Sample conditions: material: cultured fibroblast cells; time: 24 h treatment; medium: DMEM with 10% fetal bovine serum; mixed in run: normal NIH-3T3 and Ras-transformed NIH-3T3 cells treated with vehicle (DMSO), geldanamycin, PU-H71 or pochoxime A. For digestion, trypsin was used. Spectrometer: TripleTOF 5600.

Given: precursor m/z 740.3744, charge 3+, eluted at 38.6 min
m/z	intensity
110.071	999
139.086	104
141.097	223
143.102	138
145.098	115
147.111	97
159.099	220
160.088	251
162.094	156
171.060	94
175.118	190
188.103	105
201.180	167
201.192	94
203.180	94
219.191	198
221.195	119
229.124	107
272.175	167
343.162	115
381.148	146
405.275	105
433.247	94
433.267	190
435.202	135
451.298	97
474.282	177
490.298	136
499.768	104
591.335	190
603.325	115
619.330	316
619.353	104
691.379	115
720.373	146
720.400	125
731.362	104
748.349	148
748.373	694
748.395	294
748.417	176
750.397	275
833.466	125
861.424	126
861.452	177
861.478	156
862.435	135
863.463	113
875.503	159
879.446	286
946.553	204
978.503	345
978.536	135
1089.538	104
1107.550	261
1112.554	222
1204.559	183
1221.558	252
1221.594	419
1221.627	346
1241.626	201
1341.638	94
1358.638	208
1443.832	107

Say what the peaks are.
175.118 → y1
474.282 → y3
603.325 → y4
750.397 → y5
879.446 → y6
978.503 → y7
1107.550 → y8
1221.594 → y9
1358.638 → y10
433.267 → b1
490.298 → b2
619.330 → b3
748.373 → b4
861.452 → b5
499.768 → b6^2
1112.554 → b7
1241.626 → b8
861.424 → y6-H2O
1089.538 → y8-H2O
1204.559 → y9-NH3
1341.638 → y10-NH3
731.362 → b4-NH3
405.275 → a1
591.335 → a3
833.466 → a5
343.162 → NEV internal
110.071 → immonium H
862.435 → y6-H2O 13C

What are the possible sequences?
[+304.2054]-QGEEIHNEVEFEWLR
Estimated probability: 0.99
Other contenders: none found

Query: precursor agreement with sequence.
Calc. m/z 740.3727, error +2.4 ppm.